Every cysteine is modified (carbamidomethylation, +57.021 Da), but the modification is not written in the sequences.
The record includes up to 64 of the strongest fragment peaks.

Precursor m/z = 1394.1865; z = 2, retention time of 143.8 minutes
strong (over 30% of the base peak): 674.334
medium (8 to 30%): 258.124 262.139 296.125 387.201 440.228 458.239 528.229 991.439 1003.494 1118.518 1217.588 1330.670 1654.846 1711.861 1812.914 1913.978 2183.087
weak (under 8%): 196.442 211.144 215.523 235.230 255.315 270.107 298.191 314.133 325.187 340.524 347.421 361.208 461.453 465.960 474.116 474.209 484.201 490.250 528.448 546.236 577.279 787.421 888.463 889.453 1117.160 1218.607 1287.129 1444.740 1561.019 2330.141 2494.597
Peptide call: SIWAFGPDTTGPNILVDDTLPSEVDK, 99%
Modifications: none
Chemical formula: C125H191N29O43
Calculated monoisotopic mass: 2786.3651 Da
Precursor error: -2.4 ppm
Explained intensity: 75%
Bonds covered: 18 of 25
Protein: 116 kDa U5 small nuclear ribonucleoprotein component (EFTUD2, A0A671W2B2)
Protein positions: 730-755
Organism: Sparus aurata
Annotation: 211.144 LP internal, 258.124 WA internal, 262.139 y2, 270.107 GPD internal, 296.125 PDT-H2O internal, 314.133 PDT internal, 325.187 PNI internal, 361.208 y3, 387.201 b3, 440.228 b4-H2O, 458.239 b4, 490.250 y4, 528.229 PSEVD internal, 577.279 y5, 674.334 y6, 787.421 y7, 888.463 y8, 1003.494 y9, 1118.518 y10, 1217.588 y11, 1330.670 y12, 1654.846 y15, 1711.861 y16, 1812.914 y17, 1913.978 y18, 2183.087 y21, 2330.141 y22

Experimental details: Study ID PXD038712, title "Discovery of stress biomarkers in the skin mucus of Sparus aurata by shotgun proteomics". The sample was taken from Sparus aurata. Sample conditions: material: skin mucus; treatment: hypoxia. Digest: trypsin. Data were collected on Q Exactive.